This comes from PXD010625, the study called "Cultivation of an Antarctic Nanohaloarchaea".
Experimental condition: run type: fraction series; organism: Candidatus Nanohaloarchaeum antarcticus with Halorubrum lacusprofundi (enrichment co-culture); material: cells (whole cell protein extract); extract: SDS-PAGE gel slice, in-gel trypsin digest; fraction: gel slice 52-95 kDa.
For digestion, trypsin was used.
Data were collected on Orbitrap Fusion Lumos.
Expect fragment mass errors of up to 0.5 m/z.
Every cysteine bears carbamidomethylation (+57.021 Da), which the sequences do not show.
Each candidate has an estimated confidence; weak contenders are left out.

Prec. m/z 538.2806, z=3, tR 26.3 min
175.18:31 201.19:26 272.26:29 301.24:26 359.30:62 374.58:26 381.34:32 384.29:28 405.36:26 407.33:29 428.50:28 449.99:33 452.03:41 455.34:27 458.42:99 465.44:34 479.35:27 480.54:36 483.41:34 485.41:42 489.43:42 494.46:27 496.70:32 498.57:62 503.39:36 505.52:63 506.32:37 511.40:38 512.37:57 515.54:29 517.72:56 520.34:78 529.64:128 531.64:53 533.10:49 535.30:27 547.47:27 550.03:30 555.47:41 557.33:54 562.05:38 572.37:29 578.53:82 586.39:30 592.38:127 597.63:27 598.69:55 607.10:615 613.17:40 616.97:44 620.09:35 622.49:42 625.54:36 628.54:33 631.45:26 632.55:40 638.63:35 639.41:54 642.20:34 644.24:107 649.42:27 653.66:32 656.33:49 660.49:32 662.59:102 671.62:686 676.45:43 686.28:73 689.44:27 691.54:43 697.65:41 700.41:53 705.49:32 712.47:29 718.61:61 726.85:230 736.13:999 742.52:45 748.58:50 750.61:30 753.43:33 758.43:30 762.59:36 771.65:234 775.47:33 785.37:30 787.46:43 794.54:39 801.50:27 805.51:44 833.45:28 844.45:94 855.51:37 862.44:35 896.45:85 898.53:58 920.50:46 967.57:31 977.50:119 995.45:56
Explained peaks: {"y13^2+": 736.13, "y12^2+": 671.62, "y11^2+": 607.10, "y14^2+": 771.65, "y13-H2O^2+": 726.85, "y12-H2O^2+": 662.59, "y4": 458.42, "y10^2+ or b11^2+": 578.53, "y3": 359.30, "y8": 898.53, "y5": 557.33, "y1": 175.18, "b3": 272.26, "y7": 801.50}
Leading candidate: AAEEGTRPDEVVLAR, probability 0.99
Molecular formula: C67H113N21O25
Monoisotopic mass: 1611.8216 Da
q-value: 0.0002
Residues the ladder does not order: G5-R7, D9-E10, L13-A14